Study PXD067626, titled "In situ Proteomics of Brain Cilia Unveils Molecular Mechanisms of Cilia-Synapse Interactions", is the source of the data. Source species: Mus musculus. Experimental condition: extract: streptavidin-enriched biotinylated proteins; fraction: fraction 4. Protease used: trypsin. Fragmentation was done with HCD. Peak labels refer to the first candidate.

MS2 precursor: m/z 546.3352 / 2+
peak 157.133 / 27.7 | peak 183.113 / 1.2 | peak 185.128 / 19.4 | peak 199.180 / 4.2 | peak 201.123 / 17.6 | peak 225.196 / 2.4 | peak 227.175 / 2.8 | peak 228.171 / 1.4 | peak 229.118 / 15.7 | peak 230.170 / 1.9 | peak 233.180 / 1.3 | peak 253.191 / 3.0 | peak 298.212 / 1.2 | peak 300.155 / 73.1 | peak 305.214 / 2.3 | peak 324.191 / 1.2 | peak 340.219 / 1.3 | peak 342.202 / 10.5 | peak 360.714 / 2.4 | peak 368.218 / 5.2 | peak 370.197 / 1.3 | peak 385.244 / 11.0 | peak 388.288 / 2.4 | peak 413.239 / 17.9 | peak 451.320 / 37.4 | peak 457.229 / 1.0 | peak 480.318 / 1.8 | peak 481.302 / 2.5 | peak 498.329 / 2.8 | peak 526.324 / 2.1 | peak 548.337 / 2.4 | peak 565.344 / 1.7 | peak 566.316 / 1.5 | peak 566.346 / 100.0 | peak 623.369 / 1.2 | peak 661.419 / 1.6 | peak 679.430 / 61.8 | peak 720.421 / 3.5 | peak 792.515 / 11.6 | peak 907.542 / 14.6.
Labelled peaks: y1 +K(tmtpro) = 451.320 | y2 +D = 566.346 | y3 +L = 679.430 | y4 +L = 792.515 | y5 +D = 907.542 | b2 +AL = 185.128 | b3 +D = 300.155 | b4 +L = 413.239 | b5 +L = 526.324 | y2-18 = 548.337 | y3-18 = 661.419 | a2 = 157.133 | a4 = 385.244 | a5 = 498.329 | internal-LL-28 = 199.180 | internal-LD-28 = 201.123 | internal-LL = 227.175 | internal-LD = 229.118 | internal-LDL = 342.202 | internal-DLLD = 457.229 | tag ion = 305.214
Likeliest peptide: ALDLLDK(tmtpro) - very strong, 98%
Monoisotopic mass: 1090.6559 Da; Matched intensity: 92%; Backbone bonds with an ion: 5 of 6; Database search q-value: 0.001